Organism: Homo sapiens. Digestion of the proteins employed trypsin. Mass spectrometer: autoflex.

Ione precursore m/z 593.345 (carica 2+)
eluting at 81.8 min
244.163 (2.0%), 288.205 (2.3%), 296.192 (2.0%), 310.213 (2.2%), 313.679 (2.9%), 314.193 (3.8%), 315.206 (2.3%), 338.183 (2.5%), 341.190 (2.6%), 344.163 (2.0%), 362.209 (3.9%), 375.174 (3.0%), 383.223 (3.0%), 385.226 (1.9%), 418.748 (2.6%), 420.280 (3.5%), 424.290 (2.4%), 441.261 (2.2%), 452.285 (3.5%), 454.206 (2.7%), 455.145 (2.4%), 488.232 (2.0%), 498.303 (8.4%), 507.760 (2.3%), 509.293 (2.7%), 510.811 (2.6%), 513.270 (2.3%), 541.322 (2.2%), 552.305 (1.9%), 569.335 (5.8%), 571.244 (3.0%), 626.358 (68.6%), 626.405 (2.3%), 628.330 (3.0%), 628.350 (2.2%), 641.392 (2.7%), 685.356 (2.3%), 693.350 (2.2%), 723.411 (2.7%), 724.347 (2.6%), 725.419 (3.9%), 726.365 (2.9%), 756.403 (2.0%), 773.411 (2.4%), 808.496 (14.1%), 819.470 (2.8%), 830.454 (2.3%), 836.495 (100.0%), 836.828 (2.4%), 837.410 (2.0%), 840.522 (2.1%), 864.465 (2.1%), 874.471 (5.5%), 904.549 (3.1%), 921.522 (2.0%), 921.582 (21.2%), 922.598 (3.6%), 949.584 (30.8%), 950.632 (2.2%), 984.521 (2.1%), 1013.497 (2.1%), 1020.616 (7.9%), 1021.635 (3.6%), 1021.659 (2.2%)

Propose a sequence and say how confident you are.
RLDLAGPLLAF
How sure: 0.99
Next best: none

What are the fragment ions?
313.679 b6^2+, 362.209 b7^2+, 418.748 b8^2+, 498.303 b4, 510.811 b10^2+, 552.305 b5-17, 569.335 b5, 626.358 b6, 723.411 b7, 808.496 a8, 819.470 b8-17, 836.495 b8, 921.582 a9, 949.584 b9, 1020.616 b10

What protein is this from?
DNA-directed RNA polymerase II subunit RPB2 (POLR2B, P30876), residues 392 to 402.

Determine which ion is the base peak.
At m/z 836.495: b8, corresponding to the first 8 residues (RLDLAGPL), charge 1+.

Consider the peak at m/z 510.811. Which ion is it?
That's b10^2+ at m/z 510.811, in other words the first 10 residues (RLDLAGPLLA), charge 2+.

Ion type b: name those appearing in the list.
b4, b5, b6, b7, b8, b9 and b10.